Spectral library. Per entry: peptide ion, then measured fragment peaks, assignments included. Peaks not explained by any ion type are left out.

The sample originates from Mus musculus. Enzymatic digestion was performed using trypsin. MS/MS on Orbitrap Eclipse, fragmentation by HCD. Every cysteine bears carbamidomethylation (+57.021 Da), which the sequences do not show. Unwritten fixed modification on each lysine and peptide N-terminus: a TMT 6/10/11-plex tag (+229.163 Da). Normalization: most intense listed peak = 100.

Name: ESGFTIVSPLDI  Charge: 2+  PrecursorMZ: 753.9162
120.081/35 imm F
157.097/10 int(SP-CO)
183.149/59 int(PL-CO)
185.092/14 int(SP)
211.144/25 int(PL)
229.118/12 y2-H2O
230.170/67 cleaved tag
247.128/10 y2
298.176/8 int(SPL)
326.171/41 int(PLD)
331.217/12 a1
359.213/23 b1
413.203/9 int(SPLD)
446.245/9 b2
457.266/15 y4
503.266/25 b3
622.339/18 a4
650.334/50 b4
723.386/21 a5
733.371/39 b5-H2O
751.382/100 b5
836.472/17 a6
846.454/17 b6-H2O
864.466/65 b6
963.535/33 b7
1032.558/12 b8-H2O
1050.566/11 b8
Match probability: 0.99

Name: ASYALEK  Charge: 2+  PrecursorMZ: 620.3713
136.076/16 imm Y
230.170/100 cleaved tag
273.212/13 a1
301.207/7 b1
376.276/45 y1
388.239/7 b2
505.318/5 y2
523.308/5 a3
551.302/7 b3
622.340/7 b4
Match probability: 0.99